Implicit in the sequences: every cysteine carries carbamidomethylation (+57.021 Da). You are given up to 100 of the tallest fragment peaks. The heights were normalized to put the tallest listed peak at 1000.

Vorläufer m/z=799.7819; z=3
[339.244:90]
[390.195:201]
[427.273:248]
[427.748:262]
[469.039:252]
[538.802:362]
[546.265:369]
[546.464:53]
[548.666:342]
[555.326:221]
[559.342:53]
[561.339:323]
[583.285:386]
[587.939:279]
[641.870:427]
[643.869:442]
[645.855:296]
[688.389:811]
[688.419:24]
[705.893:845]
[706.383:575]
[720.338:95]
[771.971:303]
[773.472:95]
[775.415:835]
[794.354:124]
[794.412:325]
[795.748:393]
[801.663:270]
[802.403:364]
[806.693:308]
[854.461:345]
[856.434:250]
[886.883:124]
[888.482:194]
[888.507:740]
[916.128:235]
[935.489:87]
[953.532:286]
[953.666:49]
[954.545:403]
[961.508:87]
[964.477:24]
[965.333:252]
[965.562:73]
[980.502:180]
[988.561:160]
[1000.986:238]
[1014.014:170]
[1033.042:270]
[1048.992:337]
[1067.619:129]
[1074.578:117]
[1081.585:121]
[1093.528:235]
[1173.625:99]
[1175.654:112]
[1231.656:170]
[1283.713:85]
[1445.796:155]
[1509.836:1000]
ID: KANLQDIAVLTGGEVISEELGLK (90%)
Elemental formula: C105H181N27O36
Calculated mass: 2396.3163 Da
Mass error: +3.2 ppm
Matched intensity: 34%
From protein: Mitochondrial chaperonin 60 (cpn60C, I2FKQ9)
Protein positions: 313-335
Taxon: Chlamydomonas reinhardtii
Observed mass: 2396.324 Da
Peak annotations: [(559.342, "y5"), (688.389, "y6"), (775.415, "y7"), (888.507, "y8"), (1173.625, "y11"), (427.273, "b4"), (555.326, "b5"), (854.461, "b8"), (427.748, "b8²⁺"), (953.532, "b9"), (705.893, "b14²⁺"), (1509.836, "b15")]

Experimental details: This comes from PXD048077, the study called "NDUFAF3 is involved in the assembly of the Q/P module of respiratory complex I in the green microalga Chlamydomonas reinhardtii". The sample comes from Chlamydomonas reinhardtii. Sample details: material: purified mitochondria; extract: immunoprecipitation eluate. Proteolytic enzyme: trypsin. Data were collected on Q Exactive.